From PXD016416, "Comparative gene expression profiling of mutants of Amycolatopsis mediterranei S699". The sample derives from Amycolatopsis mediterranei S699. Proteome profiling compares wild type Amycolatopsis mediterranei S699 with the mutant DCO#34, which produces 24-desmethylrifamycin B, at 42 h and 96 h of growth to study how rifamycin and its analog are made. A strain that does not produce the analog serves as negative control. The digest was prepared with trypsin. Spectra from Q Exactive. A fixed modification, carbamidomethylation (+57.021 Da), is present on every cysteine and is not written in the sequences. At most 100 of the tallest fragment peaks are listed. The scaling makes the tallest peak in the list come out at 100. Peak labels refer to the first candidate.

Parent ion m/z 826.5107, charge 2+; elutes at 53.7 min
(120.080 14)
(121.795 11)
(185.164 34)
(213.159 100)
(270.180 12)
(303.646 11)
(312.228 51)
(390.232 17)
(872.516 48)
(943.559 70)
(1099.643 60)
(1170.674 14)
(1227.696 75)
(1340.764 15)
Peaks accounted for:
m/z 390.232: y4
m/z 872.516: y9
m/z 943.559: y10 +A
m/z 1099.643: y12 +GV
m/z 1170.674: y13 +A
m/z 1227.696: y14 +G
m/z 1340.764: y15 +L
m/z 213.159: b2 +VL
m/z 312.228: b3 +V
m/z 185.164: a2
m/z 270.180: internal-VLG
Best hit: VLVLGAGVAGLQALATAK - 90%
Formula: C75H134N20O21
Calculated mass: 1651.0032 Da
Precursor mass error: +2.2 ppm
Intensity explained: 93%
Cleavages seen: 8 of 17
Observed mass: 1651.007 Da